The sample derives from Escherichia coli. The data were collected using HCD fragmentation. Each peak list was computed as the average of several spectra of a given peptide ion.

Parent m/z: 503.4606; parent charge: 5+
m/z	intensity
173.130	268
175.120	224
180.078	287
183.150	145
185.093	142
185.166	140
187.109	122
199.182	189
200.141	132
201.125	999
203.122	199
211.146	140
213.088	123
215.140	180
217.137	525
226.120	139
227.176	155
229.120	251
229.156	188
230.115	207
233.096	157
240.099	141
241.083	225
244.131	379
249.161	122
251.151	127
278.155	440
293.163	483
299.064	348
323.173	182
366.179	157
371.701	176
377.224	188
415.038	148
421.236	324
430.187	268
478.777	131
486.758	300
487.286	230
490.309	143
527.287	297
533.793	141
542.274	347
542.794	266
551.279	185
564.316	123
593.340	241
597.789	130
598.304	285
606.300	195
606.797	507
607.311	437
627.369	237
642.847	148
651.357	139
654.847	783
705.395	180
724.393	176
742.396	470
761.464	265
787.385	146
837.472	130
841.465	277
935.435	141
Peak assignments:
m/z 200.141: internal KA
m/z 201.125: a2
m/z 215.140: internal IT
m/z 229.120: b2
m/z 251.151: internal HL
m/z 278.155: y2
m/z 366.179: internal DHL
m/z 371.701: y6^2+
m/z 377.224: y3
m/z 421.236: y7^2+
m/z 478.777: b9^2+
m/z 486.758: y8^2+
m/z 490.309: y4
m/z 542.274: y9-H2O^2+
m/z 551.279: y9^2+
m/z 606.300: y10-H2O^2+
m/z 606.797: y10-NH3^2+
m/z 627.369: y5
m/z 642.847: b12^2+
m/z 724.393: y6-H2O
m/z 742.396: y6
m/z 841.465: y7
Peptide candidates:
#1 DLKAGKITEQEAQEMVDHLVMK	0.99
Modified residues: none | Chemical formula: C107H181N29O36S2 | Theoretical neutral mass: 2512.2665 Da | Bond coverage: 11 of 21 | Species: Escherichia coli | Stretches of unproven order: D1-L2, K3-E9, Q10-A12, M21-K22